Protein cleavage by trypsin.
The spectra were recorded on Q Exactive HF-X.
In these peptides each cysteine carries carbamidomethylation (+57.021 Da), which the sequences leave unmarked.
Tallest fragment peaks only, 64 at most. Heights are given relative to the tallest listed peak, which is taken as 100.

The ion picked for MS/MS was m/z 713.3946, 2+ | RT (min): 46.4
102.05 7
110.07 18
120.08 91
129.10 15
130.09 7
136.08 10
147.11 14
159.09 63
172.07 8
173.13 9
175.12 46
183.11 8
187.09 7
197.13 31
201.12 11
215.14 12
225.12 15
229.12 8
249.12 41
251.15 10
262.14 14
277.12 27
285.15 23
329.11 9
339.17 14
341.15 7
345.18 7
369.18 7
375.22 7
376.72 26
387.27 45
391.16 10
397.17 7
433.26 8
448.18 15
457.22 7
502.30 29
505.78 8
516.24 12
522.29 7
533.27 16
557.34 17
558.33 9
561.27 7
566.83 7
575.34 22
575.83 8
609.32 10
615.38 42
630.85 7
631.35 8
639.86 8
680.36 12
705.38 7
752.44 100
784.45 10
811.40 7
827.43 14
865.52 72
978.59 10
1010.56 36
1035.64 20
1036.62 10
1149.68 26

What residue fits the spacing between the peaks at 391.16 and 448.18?
The gap equals 57.02 and corresponds to glycine (G), which has a residue mass of 57.02.

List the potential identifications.
FENGLLHIDLVR
Reliability: near certain, 99%

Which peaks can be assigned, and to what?
175.12  y1
387.27  y3
502.30  y4
615.38  y5
752.44  y6
376.72  y6^2+
865.52  y7
433.26  y7^2+
978.59  y8
1035.64  y9
1149.68  y10
575.34  y10^2+
639.86  y11^2+
277.12  b2
391.16  b3
448.18  b4
561.27  b5
811.40  b7
566.83  y10-NH3^2+
630.85  y11-H2O^2+
631.35  y11-NH3^2+
249.12  a2
533.27  a5
172.07  int NG
201.12  int ID-CO
229.12  int ID
251.15  int LH
285.15  int NGL
102.05  immonium E
110.07  immonium H
120.08  immonium F

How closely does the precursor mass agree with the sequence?
By calculation the m/z is 713.3961, which means an error of -2.1 ppm.